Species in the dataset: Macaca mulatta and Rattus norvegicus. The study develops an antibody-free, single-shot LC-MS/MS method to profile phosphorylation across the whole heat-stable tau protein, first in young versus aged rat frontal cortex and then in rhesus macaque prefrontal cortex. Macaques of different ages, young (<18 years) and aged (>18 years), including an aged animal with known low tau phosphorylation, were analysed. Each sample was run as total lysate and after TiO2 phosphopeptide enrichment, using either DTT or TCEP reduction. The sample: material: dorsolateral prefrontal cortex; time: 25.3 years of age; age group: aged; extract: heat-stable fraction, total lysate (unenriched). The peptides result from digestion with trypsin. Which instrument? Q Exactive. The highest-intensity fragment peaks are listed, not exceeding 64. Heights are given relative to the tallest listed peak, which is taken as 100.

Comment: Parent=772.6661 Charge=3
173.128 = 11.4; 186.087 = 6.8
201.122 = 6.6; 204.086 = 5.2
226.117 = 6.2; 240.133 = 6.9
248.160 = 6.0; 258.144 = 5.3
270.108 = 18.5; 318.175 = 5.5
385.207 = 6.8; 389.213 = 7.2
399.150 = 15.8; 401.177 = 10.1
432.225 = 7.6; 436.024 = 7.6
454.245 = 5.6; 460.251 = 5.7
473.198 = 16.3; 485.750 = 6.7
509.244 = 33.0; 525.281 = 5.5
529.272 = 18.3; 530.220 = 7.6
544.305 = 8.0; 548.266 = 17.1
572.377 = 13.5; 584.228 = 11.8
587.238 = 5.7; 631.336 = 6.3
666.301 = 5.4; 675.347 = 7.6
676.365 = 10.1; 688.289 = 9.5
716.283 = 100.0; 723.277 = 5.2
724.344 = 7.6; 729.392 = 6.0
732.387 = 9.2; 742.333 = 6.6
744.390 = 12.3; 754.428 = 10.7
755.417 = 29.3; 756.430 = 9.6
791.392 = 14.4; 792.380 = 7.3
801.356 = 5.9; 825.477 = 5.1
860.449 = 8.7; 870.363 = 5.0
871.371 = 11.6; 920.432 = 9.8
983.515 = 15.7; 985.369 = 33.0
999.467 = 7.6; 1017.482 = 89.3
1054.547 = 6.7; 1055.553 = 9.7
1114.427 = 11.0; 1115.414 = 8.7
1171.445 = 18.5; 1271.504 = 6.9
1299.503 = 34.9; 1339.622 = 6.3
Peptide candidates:
* REDEGEPGDEGQPEDKGSQEK, probability 0.99
Theoretical neutral mass: 2314.9786 Da; Matched intensity: 55%; Bond coverage: 13 of 20; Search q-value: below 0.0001; From protein: Transcription elongation factor A like 6 (TCEAL6, F6V1R2); Location: 48-68; Order taken from the database: R1-D3, P7-G8, G17-K21
Assigned peaks:
716.283  b6
1017.482  y9
1299.503  b12
509.244  y9²⁺
270.108  internal PGD
1171.445  b11
548.266  y5
399.150  internal EPGD
791.392  y7
584.228  internal PGDEGQ
1114.427  b10
676.365  y6
401.177  b3
920.432  y8
688.289  a6
999.467  y9-H2O
530.220  b4
1271.504  a12
186.087  internal GQ
226.117  internal QP
587.238  b5
666.301  y12²⁺
258.144  y2-H2O
870.363  b8